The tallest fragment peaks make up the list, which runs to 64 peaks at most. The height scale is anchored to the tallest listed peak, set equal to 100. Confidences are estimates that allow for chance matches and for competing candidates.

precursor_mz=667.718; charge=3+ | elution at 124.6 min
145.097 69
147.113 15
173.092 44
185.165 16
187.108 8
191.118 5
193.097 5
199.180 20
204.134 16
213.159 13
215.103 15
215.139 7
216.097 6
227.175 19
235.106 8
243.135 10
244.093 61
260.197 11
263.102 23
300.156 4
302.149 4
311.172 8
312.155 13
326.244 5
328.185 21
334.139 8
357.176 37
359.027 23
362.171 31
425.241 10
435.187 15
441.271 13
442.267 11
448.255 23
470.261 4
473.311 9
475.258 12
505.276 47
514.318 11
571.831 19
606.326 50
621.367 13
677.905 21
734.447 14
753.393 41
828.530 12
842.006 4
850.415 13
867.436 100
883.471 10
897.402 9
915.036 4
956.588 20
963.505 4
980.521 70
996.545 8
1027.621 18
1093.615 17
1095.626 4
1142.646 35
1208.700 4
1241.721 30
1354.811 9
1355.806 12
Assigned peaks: 147.113 (y1) | 260.197 (y2) | 473.311 (y4) | 828.530 (y7) | 956.588 (y9) | 1027.621 (y10) | 514.318 (y10²⁺) | 1142.646 (y11) | 571.831 (y11²⁺) | 1241.721 (y12) | 621.367 (y12²⁺) | 1354.811 (y13) | 677.905 (y13²⁺) | 734.447 (y14²⁺) | 915.036 (y17²⁺) | 173.092 (b2) | 435.187 (b4) | 302.149 (b3-H2O) | 145.097 (a2) | 244.093 (internal DAG) | 326.244 (internal VIL) | 328.185 (internal DVI) | 334.139 (internal AFD) | 362.171 (internal FDV) | 441.271 (internal DVIL) | 475.258 (internal FDVI) | 1355.806 (y13 iso1)
Hits:
  TAFDVILVDAGANKINVIK, probability 99%
Modifications: none
Monoisotopic mass: 2000.1306 Da
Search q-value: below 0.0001
Protein match: Large ribosomal subunit protein bL12 (rplL, Q6MJ06)
Protein positions: 54-72
Species: Bdellovibrio bacteriovorus
Observed mass: 2000.132 Da
Order not shown by the fragments: T1-A2, F3-D4, G11-A12, N13-I15, N16-V17

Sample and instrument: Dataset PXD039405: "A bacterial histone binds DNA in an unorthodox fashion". Digestion protease: trypsin. The spectra were recorded with HCD fragmentation.